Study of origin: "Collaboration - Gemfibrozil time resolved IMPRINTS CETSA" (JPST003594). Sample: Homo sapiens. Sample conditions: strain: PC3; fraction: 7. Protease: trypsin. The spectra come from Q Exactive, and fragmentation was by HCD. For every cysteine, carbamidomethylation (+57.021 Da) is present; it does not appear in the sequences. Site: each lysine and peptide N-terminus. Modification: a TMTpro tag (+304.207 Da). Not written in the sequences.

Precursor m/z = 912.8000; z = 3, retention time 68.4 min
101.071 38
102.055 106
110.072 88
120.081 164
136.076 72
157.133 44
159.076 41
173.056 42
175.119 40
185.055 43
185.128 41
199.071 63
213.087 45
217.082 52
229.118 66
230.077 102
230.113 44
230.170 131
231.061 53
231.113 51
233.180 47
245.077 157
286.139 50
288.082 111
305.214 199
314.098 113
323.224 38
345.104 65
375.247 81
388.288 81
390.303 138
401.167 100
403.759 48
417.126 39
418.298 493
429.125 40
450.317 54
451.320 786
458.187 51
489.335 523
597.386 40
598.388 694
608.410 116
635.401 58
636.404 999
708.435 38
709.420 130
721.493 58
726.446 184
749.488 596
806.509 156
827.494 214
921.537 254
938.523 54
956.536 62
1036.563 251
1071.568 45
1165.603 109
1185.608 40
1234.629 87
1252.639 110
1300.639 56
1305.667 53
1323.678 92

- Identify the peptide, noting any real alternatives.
  1. IAFLGDDESALDNDETQFK (prob. 0.99)

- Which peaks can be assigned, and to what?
  451.320 -> y1 +K | 598.388 -> y2 +F | 726.446 -> y3 +Q | 827.494 -> y4 +T | 956.536 -> y5 +E | 1071.568 -> y6 +D | 1185.608 -> y7 +N | 1300.639 -> y8 +D | 418.298 -> b1 +I | 489.335 -> b2 +A | 636.404 -> b3 +F | 749.488 -> b4 +L | 806.509 -> b5 +G | 921.537 -> b6 +D | 1036.563 -> b7 +D | 1165.603 -> b8 +E | 1252.639 -> b9 +S | 1323.678 -> b10 +A | 708.435 -> y3-H2O | 709.420 -> y3-NH3 | 938.523 -> y5-H2O | 1234.629 -> b9-H2O | 1305.667 -> b10-H2O | 390.303 -> a1 | 608.410 -> a3 | 721.493 -> a4 | 157.133 -> AL-CO internal | 159.076 -> SA internal | 173.056 -> GD internal | 185.128 -> AL internal | 199.071 -> ES-H2O internal | 217.082 -> ES internal | 229.118 -> LD internal | 230.077 -> DN internal | 230.113 -> TQ internal | 231.061 -> DD internal | 245.077 -> DE internal | 286.139 -> LGD internal | 288.082 -> GDD internal | 345.104 -> DND internal | 401.167 -> LGDD internal | 417.126 -> GDDE internal | 458.187 -> LDND internal | 101.071 -> imm Q | 102.055 -> imm E | 120.081 -> imm F | 305.214 -> cleaved tag

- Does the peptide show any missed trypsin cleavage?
  No.

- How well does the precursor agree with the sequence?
  The calculated m/z comes out at 912.8002, for an error of -0.2 ppm.